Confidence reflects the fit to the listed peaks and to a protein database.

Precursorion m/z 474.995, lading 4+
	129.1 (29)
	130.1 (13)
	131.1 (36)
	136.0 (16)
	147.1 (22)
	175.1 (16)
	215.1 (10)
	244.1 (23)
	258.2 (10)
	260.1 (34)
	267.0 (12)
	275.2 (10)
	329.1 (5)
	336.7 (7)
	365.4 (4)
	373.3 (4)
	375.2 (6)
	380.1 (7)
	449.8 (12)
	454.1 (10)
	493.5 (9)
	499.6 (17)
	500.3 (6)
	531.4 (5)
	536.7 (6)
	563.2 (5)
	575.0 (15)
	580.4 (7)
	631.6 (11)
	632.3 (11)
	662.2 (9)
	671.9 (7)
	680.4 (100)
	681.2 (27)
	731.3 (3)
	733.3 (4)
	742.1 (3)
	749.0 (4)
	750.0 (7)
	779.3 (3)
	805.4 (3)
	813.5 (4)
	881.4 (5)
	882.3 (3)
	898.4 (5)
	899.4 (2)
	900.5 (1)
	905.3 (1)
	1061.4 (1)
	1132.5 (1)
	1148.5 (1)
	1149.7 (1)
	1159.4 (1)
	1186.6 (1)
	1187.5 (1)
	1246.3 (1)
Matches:
1) SAIEHPNSYPEVLRER, 99%
Mods: none
Chemical formula: C82H129N25O27
Monoisotopic mass: 1895.9490 Da
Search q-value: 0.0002
Protein: RNA helicase (ddx20.L, A0A1L8HF67)
Protein positions: 629-644
Species: Xenopus laevis
Precursor neutral mass: 1895.951 Da
Order taken from the database: S1-A2, P10-E11, V12-E15
Peak annotations: a2 131.1; Imm-Y 136.0; y1 175.1; a3 244.1; y5(2+) 336.7; a4 373.3; b7(2+) 375.2; y7(2+) 449.8; y11(3+) 454.1; y12(3+) 499.6; b9(2+) 500.3; y8(2+) 531.4; y9(2+) 575.0; y14(3+) 580.4; y10(2+) 632.3; y11(2+) 680.4; b7-H2O 731.3; y12(2+) 749.0; y13(2+) 813.5; y7-NH3 881.4; y7-NH3 iso1 882.3; y7 898.4; y7 iso1 899.4; y9 1148.5

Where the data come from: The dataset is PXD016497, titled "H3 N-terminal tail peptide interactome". Origin (species): Xenopus laevis. Streptavidin beads carrying biotinylated H3.3 tail peptides incubated with interphase or mitotic egg extracts, washed, on-bead trypsin/LysC digestion, C18 StageTip desalting; RSLCnano nanoLC coupled to an Orbitrap Fusion Tribrid; Sequest HF search (Proteome Discoverer). For digestion, trypsin was used. Fragmentation method: HCD. Fragment tolerance: 0.5 m/z.